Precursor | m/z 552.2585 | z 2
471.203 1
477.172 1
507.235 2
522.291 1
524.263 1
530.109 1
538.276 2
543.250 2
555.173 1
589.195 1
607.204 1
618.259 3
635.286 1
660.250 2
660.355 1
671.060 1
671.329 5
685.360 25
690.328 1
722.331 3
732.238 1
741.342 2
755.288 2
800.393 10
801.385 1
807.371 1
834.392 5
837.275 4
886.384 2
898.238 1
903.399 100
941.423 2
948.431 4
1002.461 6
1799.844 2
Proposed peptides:
* TVCDFRLSY (99%)
Mods: none
Error: -8.4 ppm
Bond coverage: 5 of 8
Protein: 2-hydroxyacyl-CoA lyase 2 (ILVBL, A1L0T0)
Taxon: Homo sapiens
Measured neutral mass: 1102.502 Da
Peak identities:
- y5, 685.360
- y6 +D, 800.393
- y7 +C, 903.399
- y8 +V, 1002.461
- b6, 722.331
- y7-NH3, 886.384
- prec-H2O 2+, 543.250
- y6 isotope, 801.385

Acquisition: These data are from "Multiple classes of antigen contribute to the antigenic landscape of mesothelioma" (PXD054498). The sample comes from Homo sapiens. The sample: material: pleural effusion cells; clinical group: epithelioid malignant pleural mesothelioma; extract: HLA class I peptides (W6/32 immunoprecipitation). The peptides went into the measurement without being digested by a protease. Data acquired on Bruker Daltonics timsTOF series.